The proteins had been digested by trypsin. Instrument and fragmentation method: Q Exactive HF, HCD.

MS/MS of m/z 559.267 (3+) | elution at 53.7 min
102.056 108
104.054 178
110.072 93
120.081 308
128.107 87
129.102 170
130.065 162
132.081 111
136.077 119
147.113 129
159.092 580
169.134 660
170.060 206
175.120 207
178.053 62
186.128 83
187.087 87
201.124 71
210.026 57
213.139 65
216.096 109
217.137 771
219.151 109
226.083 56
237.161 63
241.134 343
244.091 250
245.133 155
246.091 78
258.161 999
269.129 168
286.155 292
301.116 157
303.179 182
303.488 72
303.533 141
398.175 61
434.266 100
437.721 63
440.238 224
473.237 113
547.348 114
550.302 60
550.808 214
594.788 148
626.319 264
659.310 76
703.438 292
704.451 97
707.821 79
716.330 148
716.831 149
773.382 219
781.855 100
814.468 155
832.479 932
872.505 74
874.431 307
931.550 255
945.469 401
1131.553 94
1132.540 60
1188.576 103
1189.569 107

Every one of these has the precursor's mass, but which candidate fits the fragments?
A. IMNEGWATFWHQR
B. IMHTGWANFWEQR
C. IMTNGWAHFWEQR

The answer is A. Per candidate, the matched b and y ions number 16 for A, 5 for B and 5 for C.

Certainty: 0.99
Labelled peaks: y1 at 175.120; y2 at 303.179; y3 at 440.238; y4 at 626.319; y5 at 773.382; y6 at 874.431; y6^2 at 437.721; y7 at 945.469; y7^2 at 473.237; y8 at 1131.553; y9 at 1188.576; y9^2 at 594.788; y10^2 at 659.310; y11^2 at 716.330; y12^2 at 781.855; b2 at 245.133; y2-17 at 286.155; y11-17^2 at 707.821; a2 at 217.137; int(MN) at 246.091; int(NEG) at 301.116; imm E at 102.056; imm M at 104.054; imm H at 110.072; imm F at 120.081; imm W at 159.092; y11^2+i at 716.831